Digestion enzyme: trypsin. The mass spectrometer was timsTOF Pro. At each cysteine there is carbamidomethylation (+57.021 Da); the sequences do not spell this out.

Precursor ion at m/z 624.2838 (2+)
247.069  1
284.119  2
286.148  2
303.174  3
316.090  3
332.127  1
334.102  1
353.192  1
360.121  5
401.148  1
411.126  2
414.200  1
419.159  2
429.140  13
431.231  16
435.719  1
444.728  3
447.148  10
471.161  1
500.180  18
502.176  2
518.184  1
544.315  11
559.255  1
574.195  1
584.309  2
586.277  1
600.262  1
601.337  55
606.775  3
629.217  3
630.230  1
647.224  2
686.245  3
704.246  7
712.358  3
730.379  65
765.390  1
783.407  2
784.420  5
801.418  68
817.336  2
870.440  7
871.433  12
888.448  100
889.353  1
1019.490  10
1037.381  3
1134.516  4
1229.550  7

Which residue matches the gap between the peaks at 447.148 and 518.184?
A gap of 71.036 fits alanine (A), residue mass 71.037.

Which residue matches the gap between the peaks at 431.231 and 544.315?
Difference 113.084, in line with leucine or isoleucine (L/I) (residue mass 113.084).

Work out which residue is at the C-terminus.
Arginine (R).

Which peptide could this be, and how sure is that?
[Acetyl]-ADMSAEGIQQR
Confidence: 99%

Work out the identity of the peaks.
888.448 (y8) | 801.418 (y7) | 730.379 (y6) | 601.337 (y5) | 500.180 (b5-H2O) | 431.231 (y3) | 429.140 (b4-H2O) | 871.433 (y8-NH3) | 544.315 (y4) | 1019.490 (y9) | 447.148 (b4) | 704.246 (b7) | 870.440 (y8-H2O) | 360.121 (b3) | 1134.516 (y10) | 712.358 (y6-H2O) | 444.728 (y8++) | 629.217 (b6-H2O) | 303.174 (y2) | 686.245 (b7-H2O) | 647.224 (b6) | 783.407 (y7-H2O) | 584.309 (y5-NH3) | 817.336 (b8) | 419.159 (a4) | 286.148 (y2-NH3) | 518.184 (b5) | 435.719 (y8-H2O++) | 414.200 (y3-NH3) | 334.102 (int(DMS)) | 332.127 (a3) | 559.255 (y10-NH3++)